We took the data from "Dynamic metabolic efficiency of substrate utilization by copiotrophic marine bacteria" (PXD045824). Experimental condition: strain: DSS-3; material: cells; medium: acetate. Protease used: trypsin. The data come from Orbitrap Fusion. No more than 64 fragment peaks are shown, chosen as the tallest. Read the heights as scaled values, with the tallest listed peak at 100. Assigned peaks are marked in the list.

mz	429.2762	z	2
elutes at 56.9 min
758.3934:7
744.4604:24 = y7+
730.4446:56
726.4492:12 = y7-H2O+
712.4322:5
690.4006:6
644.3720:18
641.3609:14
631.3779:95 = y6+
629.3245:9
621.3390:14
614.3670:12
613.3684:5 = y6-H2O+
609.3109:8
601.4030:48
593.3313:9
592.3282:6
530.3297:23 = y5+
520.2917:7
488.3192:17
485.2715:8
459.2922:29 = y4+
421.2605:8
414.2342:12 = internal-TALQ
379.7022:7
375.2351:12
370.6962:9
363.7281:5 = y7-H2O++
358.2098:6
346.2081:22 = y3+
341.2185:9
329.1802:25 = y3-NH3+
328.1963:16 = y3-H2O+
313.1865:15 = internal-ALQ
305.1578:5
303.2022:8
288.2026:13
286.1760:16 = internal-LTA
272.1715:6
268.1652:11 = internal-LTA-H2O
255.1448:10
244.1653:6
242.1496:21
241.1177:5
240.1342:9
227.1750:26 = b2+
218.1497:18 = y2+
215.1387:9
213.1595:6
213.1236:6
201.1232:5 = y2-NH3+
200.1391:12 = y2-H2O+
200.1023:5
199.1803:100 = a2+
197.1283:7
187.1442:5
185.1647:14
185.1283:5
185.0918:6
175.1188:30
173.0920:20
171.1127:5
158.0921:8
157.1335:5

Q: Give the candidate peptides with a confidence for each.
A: ILTALQAK [firm]